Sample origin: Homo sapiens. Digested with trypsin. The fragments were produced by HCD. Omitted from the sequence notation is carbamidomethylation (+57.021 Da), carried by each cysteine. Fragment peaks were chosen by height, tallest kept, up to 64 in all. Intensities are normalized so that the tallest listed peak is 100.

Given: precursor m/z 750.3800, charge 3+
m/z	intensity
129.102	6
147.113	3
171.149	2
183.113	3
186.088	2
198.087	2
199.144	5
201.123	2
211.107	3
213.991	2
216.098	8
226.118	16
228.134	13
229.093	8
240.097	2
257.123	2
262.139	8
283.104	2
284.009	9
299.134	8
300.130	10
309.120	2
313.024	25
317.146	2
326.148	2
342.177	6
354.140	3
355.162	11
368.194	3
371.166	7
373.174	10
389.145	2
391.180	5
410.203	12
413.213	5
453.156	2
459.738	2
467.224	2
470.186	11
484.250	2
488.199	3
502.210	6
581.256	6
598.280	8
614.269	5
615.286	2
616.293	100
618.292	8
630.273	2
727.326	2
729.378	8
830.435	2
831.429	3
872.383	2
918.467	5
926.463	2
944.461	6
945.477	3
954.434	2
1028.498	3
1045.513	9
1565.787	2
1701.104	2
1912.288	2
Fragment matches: 129.102 = y1-H2O | 147.113 = y1 | 171.149 = int(VV-CO) | 183.113 = int(VT-H2O) | 198.087 = int(NT-H2O) | 199.144 = int(VV) | 201.123 = int(VT) | 211.107 = b2-NH3 | 216.098 = int(NT) | 226.118 = int(PQ) | 228.134 = b2 | 299.134 = int(TNT-H2O) | 317.146 = int(TNT) | 373.174 = y3-H2O | 391.180 = y3 | 470.186 = int(PQDE) | 502.210 = y4-NH3 | 598.280 = y5-H2O | 616.293 = y5 | 729.378 = y6 | 926.463 = y8-H2O | 944.461 = y8 | 1045.513 = y9
Peptide call: INTACFEAVVVTNTIPQDEK, very likely, 85%; anything else, long shot, 15%
Molecular formula: C97H157N25O34S; Monoisotopic mass: 2248.1045 Da; Mass error: +6.1 ppm; Share of listed intensity explained: 57%; Bond coverage: 7 of 19; Source protein: Ribose-phosphate pyrophosphokinase 3 (PRPS1L1, P21108); Stretches of unproven order: I1-N2, T3-V11, N13-T14, P16-Q17, D18-E19